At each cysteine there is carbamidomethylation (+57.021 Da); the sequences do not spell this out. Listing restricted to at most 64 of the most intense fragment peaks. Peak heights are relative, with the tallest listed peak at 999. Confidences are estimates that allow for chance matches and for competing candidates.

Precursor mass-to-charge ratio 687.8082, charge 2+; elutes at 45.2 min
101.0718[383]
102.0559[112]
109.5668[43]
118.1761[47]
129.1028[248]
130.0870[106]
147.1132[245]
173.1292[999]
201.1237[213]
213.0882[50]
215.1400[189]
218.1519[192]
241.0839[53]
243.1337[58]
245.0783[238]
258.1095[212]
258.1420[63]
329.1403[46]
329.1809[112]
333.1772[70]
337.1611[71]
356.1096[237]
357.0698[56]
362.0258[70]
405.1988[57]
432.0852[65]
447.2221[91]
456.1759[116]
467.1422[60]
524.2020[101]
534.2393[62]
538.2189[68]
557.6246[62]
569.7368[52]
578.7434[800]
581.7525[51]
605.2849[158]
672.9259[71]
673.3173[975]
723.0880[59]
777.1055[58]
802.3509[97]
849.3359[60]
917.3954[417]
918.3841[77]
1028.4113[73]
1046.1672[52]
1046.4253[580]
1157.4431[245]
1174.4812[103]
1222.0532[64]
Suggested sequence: SLQEDEPENDAK
Confidence: high, 99%
Competing matches: nothing close
Taxon: Homo sapiens
Precursor neutral mass: 1373.602 Da
Residues whose order the peaks leave open: S1-L2, P7-E8
Peak identities:
  147.1132 y(1)
  218.1519 y(2)
  333.1772 y(3)
  447.2221 y(4)
  673.3173 y(6)
  337.1611 y(6)(2+)
  802.3509 y(7)
  917.3954 y(8)
  1046.4253 y(9)
  1174.4812 y(10)
  201.1237 b(2)
  329.1809 b(3)
  1157.4431 b(10)
  129.1028 y(1)-H2O
  130.0870 y(1)-NH3
  1028.4113 y(9)-H2O
  578.7434 y(10)-H2O(2+)
  173.1292 a(2)
  245.0783 internal-ED
  258.1095 internal-QE
  456.1759 internal-PEND
  101.0718 imm Q
  102.0559 imm E

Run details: Derived from Homo sapiens. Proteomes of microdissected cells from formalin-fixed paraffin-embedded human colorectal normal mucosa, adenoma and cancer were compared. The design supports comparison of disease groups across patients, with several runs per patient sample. Which fragmentation method? HCD.